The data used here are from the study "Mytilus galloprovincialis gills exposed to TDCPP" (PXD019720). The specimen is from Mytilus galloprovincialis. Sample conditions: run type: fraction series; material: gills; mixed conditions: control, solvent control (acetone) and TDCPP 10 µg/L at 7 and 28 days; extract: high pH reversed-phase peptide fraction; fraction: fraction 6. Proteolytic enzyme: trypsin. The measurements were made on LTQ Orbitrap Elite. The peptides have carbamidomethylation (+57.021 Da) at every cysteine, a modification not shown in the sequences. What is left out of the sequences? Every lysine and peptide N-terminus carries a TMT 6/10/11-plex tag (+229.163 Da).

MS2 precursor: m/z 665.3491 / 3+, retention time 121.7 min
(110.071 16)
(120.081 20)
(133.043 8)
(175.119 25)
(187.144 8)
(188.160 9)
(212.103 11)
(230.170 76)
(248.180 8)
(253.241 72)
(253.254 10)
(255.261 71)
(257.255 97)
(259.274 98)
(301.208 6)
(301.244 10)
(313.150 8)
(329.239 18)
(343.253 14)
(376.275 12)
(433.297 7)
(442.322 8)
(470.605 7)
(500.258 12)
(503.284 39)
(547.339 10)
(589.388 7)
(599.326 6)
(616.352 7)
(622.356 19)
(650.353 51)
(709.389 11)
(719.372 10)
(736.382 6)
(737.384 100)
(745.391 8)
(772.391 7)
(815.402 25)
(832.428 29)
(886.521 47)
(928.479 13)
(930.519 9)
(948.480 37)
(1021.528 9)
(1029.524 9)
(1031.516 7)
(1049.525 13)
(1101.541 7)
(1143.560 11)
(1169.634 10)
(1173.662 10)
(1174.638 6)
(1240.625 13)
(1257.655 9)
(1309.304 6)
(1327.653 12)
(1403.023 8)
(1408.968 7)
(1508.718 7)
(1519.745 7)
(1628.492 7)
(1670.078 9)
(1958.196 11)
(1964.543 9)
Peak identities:
737.384  b(4)+
230.170  cleaved tag
650.353  b(3)+
503.284  b(2)+
948.480  b(6)+
832.428  y(7)+
175.119  y(1)+
815.402  y(7)-NH3+
120.081  Imm-F
622.356  a(3)+
343.253  b(1)+
1240.625  y(11)-NH3+
928.479  y(8)-NH3+
1049.525  b(7)+
1327.653  y(12)-NH3+
500.258  y(4)-NH3+
709.389  a(4)+
719.372  b(4)-H2O+
1021.528  a(7)+
1029.524  y(9)-NH3+
1257.655  y(11)+
313.150  internal PNT
745.391  y(6)+
133.043  Imm-C(cam)
616.352  y(5)+
1031.516  b(7)-H2O+
599.326  y(5)-NH3+
Leading candidate: LCFSPNTISEVGERR (99%)
Modifications: only the fixed ones; Formula: C82[13C]4H141N24[15N]O27S; Precursor mass error: +0.0 ppm; Matched intensity: 47%; Bond coverage: 10 of 14; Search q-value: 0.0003; Observed mass: 1993.025 Da